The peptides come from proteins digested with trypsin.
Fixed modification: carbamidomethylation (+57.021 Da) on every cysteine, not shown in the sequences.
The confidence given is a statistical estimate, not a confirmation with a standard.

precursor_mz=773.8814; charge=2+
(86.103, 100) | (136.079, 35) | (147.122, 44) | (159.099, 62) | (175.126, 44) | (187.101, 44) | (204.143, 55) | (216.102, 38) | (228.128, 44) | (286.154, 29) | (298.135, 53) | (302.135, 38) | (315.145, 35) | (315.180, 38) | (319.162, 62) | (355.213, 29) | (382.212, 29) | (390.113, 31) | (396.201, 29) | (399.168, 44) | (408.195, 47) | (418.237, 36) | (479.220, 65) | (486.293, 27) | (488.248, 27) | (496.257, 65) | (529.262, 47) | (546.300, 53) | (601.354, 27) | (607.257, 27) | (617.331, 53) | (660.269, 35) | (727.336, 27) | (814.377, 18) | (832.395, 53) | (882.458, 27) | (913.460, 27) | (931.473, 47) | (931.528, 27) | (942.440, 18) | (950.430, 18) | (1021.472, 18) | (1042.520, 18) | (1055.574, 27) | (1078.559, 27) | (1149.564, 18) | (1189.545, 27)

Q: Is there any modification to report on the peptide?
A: No, none.

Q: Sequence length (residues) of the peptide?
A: 15 residues in total.

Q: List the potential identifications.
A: GMIWQVGGTAQVDGK
Match probability: 99%

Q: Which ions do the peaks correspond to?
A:
y(2)	204.143
y(3)	319.162
y(4)	418.237
y(5)	546.300
y(6)	617.331
y(9)	832.395
y(10)	931.473
b(4)	488.248
y(2)-NH3	187.101
y(3)-NH3	302.135
y(5)-NH3	529.262
y(9)-H2O	814.377
y(9)-NH3 2+	408.195
y(11)-NH3	1042.520
b(9)-NH3	913.460
int GGT	216.102

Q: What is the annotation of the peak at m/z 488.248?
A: The peak at m/z 488.248 is assigned to b(4), which represents the first 4 residues (GMIW), charge 1+.

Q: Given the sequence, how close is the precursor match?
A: Against the calculated m/z of 773.8878, the error is -8.2 ppm.

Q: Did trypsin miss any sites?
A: Count: 0.